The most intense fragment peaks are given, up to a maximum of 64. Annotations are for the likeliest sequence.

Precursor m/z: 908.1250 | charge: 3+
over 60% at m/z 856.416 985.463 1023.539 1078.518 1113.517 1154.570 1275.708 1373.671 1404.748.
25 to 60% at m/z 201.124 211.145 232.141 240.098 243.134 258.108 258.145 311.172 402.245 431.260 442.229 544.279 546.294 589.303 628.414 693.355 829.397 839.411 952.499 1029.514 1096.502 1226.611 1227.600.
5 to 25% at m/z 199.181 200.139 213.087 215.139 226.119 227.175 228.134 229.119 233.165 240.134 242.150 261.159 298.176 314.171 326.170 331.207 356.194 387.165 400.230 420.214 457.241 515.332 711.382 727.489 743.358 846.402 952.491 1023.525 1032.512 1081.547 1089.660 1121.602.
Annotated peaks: 232.141 is y2 +GR | 331.207 is y3 +V | 402.245 is y4 +A | 515.332 is y5 +L | 628.414 is y6 +L | 727.489 is y7 +V | 1275.708 is y12 | 1404.748 is y13 +E | 258.145 is b2 +[Carbamidomethyl]-VT | 457.241 is b4 +AQ | 544.279 is b5 +S | 846.402 is b8 +TNS | 1081.547 is y20-17^2 | 240.134 is b2-18 | 311.172 is b3-18 | 228.134 is int AVG
Top hit: [Carbamidomethyl]-VTAQSTNSEETIEGEFNTVLLAVGR [75%] / another sequence or form [25%]

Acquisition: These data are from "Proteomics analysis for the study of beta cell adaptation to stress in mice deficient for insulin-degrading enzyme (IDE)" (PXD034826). Sampled organism(s): Mus musculus. Sample details: strain: NOD; material: pancreatic islets. Protease for the digest: trypsin. What were the spectra measured on? timsTOF. The peak lists were processed by MaxQuant, which moves fragments of known charge to their 1+ m/z.